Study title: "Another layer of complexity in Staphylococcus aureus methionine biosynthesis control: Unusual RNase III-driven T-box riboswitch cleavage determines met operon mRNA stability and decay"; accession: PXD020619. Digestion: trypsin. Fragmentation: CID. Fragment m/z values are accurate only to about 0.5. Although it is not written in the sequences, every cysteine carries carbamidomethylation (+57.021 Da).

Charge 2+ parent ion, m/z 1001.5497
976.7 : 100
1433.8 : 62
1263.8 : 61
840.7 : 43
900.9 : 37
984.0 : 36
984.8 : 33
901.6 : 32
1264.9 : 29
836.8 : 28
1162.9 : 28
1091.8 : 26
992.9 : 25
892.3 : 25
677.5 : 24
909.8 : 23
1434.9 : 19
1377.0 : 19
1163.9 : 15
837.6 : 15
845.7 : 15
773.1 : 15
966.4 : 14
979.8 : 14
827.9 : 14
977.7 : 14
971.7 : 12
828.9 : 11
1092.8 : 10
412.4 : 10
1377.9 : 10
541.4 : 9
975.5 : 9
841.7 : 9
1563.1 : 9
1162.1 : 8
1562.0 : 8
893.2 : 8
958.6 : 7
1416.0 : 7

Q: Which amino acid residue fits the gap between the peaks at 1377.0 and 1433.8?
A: The residue mass of glycine (G) is 57.0, which matches the gap of 56.8.

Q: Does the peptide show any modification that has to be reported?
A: Yes: a heavy SILAC label on K11, a heavy SILAC label on K13 and a heavy SILAC label on R17.

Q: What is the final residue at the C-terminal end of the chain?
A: Arginine (R).

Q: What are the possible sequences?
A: ALQQQGLTADK[Label:13C(6)15N(2)]YK[Label:13C(6)15N(2)]ENLR[Label:13C(6)15N(4)]
Reliability: secure

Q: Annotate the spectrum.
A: y3 412.4, y4 541.4, y5 677.5, y7 976.7, y8 1091.8, y10 1263.8, y11 1377.0, y12 1433.8, y13 1562.0, y14²⁺ 845.7, y16²⁺ 966.4, y7-H2O 958.6, y12-H2O 1416.0, y14-H2O²⁺ 836.8, y6 or b8 840.7, y15-H2O²⁺ or b16-H2O²⁺ 900.9, y15²⁺ or b16²⁺ 909.8, y9 or b11 1162.9, p-H2O²⁺ 992.9, y7 iso1 977.7, y8 iso1 1092.8, y10 iso1 1264.9, y11 iso1 1377.9, y12 iso1 1434.9, y13 iso1 1563.1

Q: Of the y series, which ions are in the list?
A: y3, y4, y5, y7, y8, y10, y11, y12, y13, y14 and y16.

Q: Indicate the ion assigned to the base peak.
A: m/z 976.7: y7, the last 7 residues (KYKENLR), charge 1+.

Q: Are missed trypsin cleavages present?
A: There are none.